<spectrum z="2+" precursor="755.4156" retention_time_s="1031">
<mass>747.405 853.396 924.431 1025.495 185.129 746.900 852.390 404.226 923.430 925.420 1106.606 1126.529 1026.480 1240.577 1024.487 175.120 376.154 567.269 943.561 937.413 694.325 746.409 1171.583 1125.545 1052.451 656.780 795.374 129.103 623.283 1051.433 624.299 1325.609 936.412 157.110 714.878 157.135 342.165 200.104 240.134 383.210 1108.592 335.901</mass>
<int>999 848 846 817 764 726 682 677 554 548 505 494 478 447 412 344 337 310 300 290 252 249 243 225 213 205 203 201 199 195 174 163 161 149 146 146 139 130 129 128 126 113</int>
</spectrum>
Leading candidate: RTGHDVVLLDTAGR [0.90]
Bond coverage: 4 of 13; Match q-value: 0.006; Protein: Signal recognition particle protein (ffh, A0A4P6HYX9); Position in protein: 180-193; Precursor neutral mass: 1508.817 Da
Peak annotations:
- y(1)-18, 157.110
- y(1), 175.120
- b(7)(2+), 383.210
- y(4), 404.226
- b(5), 567.269
- prec-18(2+), 746.409
- prec-17(2+), 746.900
- b(7)-18, 747.405
- y(9), 943.561
- b(10), 1106.606

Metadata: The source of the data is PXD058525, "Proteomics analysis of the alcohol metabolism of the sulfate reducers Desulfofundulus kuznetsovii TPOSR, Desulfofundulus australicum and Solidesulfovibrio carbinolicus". Sample conditions: material: cells; genotype: wild type; treatment: electron donor: methanol; dose: 20 mM; medium: sulfate basal medium with cobalt and vitamin B12; time: mid-exponential phase. Digestion enzyme: trypsin. Measured on Orbitrap Exploris 480 (HCD).